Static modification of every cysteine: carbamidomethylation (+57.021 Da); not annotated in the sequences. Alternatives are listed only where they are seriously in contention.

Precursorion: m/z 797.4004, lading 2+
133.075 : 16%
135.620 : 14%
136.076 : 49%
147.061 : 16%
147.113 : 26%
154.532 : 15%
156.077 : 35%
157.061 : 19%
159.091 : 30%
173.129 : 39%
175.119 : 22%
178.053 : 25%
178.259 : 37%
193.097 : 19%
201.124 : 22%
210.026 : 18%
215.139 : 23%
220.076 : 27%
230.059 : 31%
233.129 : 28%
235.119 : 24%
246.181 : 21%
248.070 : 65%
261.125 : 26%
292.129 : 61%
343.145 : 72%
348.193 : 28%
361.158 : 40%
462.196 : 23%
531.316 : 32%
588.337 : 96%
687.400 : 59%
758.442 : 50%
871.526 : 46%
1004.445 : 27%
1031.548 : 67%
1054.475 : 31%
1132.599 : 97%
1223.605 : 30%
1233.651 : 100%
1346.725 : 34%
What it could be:
  CSITTCLAVGGLDVK	firm, 99%
Modifications: only the fixed ones; Formula: C66H116N18O23S2; Cleavages seen: 11 of 14; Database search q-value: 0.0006; Neutral mass: 1592.786 Da
What each peak is: {"y1": 147.113, "SI-CO internal": 173.129, "SI internal": 201.124, "IT internal": 215.139, "a2": 220.076, "b2-H2O": 230.059, "y2": 246.181, "b2": 248.070, "b3-H2O": 343.145, "b3": 361.158, "b4": 462.196, "y5": 531.316, "y6": 588.337, "y7": 687.400, "y8": 758.442, "y9": 871.526, "y10": 1031.548, "y11": 1132.599, "y12": 1233.651, "y13": 1346.725}

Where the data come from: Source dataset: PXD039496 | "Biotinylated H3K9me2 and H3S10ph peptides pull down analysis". Species of origin: Mus musculus. Sample conditions: strain: EGFP-SSC cell line; material: spermatogonial stem cell lysate; treatment: H3S10ph peptide bait; time: 48 h differentiation co-culture; extract: biotin-streptavidin peptide pull-down, on-bead digest. Digestion: trypsin. Instrument = Orbitrap Fusion Lumos. Processing: isotope clusters collapsed and converted to charge 1; other peaks left as measured.